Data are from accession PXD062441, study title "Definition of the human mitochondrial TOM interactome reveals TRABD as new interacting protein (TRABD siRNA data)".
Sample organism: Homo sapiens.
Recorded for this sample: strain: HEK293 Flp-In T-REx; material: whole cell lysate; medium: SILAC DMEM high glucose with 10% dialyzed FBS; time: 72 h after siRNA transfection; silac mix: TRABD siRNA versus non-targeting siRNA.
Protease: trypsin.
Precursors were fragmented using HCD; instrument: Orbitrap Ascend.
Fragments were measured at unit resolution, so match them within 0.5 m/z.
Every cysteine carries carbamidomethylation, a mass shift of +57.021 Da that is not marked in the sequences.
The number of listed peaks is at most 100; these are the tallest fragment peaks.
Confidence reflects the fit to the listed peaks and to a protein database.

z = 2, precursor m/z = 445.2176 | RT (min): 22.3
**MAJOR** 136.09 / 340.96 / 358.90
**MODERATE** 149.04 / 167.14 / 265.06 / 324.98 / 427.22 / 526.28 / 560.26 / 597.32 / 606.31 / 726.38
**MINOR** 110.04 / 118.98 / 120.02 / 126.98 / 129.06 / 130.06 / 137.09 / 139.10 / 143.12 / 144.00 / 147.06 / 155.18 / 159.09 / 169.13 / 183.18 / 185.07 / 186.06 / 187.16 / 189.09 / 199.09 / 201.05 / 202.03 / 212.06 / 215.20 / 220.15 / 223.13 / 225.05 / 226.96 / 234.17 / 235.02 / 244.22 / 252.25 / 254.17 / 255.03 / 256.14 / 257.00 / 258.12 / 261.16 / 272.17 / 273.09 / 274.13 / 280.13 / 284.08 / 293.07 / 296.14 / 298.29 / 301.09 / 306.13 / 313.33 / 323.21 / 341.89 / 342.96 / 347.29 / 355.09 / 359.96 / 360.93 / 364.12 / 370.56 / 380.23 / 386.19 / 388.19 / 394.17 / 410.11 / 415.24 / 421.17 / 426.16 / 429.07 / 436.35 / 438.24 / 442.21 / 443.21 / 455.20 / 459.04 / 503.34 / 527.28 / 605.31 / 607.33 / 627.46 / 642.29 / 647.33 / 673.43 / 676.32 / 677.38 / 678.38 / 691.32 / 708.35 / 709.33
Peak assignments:
y1+ +K(+8.01)	155.18
y3+ +NW	455.20
y4+ +A	526.28
y5+ +A	597.32
y6+ +E	726.38
b2+ +YE	293.07
b3+ +A	364.12
y2-H2O+	323.21
y3-NH3+	438.24
y6-H2O+	708.35
a2+	265.06
immonium W	159.09
y4+ iso1	527.28
Putative peptide: YEAANWK(+8.01) (0.99)
PTMs: a heavy SILAC label on K7; Elemental formula: C35[13C]6H56N8[15N]2O12; Theoretical neutral mass: 888.4221 Da; Share of listed intensity explained: 16%; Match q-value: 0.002; Order not shown by the fragments: N5-W6